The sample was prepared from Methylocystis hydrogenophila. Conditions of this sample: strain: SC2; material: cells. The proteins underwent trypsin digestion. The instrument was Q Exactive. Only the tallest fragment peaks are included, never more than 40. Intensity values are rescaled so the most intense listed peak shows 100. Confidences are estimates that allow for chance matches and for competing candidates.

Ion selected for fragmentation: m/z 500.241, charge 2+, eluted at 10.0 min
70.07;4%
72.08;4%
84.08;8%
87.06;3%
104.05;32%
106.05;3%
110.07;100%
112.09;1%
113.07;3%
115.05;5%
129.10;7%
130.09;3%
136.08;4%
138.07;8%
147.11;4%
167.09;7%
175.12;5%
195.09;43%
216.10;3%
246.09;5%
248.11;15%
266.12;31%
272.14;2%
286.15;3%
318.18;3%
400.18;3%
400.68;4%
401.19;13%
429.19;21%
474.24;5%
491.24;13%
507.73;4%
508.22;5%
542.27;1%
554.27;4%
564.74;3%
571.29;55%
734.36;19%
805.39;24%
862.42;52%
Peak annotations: y1+ (175.12) | y6+ (474.24) | y7+ (571.29) | y7++ (286.15) | y8+ (734.36) | y9+ (805.39) | y10+ (862.42) | b2+ (195.09) | b3+ (266.12) | b4+ (429.19) | y3-NH3+ (272.14) | y7-NH3+ (554.27) | b3-H2O+ (248.11) | b5-H2O+ (508.22) | a2+ (167.09) | a4+ (401.19) | p-H2O++ (491.24) | internal-GG-CO (87.06) | internal-GG (115.05) | imm(P) (70.07) | imm(H) (110.07) | imm(R-NH3) (112.09) | imm(Y) (136.08)
Peptide matches:
  HGAYPGGAGGR [high]
Molecular formula: C42H62N16O13 | Calculated monoisotopic mass: 998.4682 Da | Matched intensity: 82% | Cleavages seen: 6 of 10 | Observed mass: 998.467 Da | Order not shown by the fragments: G6-G10